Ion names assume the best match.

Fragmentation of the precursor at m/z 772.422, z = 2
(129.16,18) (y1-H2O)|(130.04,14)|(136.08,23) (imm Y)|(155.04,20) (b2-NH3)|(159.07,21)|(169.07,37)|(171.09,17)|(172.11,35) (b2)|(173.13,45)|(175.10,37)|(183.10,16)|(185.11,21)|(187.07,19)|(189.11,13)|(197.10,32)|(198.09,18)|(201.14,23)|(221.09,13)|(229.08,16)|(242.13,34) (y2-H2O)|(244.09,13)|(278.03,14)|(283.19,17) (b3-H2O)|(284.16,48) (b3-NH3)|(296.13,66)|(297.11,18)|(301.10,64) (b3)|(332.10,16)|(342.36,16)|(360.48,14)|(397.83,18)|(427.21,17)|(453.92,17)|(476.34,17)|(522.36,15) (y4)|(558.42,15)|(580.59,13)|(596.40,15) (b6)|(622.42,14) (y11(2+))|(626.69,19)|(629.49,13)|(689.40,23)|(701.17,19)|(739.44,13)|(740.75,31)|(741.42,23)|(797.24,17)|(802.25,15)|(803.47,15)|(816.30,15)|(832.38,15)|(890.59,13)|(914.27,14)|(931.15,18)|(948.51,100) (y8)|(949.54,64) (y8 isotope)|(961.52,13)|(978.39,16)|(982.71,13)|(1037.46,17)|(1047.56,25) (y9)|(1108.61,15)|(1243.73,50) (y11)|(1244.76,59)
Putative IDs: {"NGEPVVPLTDYVLK": 0.90}
Modified residues: none
Elemental formula: C71H114N16O22
Calculated monoisotopic mass: 1542.8294 Da
Explained intensity: 35%
Backbone bonds with an ion: 5 of 13
From protein: Putative glutamate--cysteine ligase 2-3 (MSMEG_5590, A0R3T8)

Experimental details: Source species: Mycolicibacterium smegmatis. Whole-cell proteomics of Mycobacterium smegmatis wild type and a nagA deletion mutant grown in 7H9 medium to mid-exponential phase. The study asks how loss of the GlcNAc-6-P deacetylase NagA changes cell wall related protein abundance. Digestion enzyme: trypsin. Mass spectrometer: Orbitrap Fusion. Fragment m/z values are accurate only to about 0.5.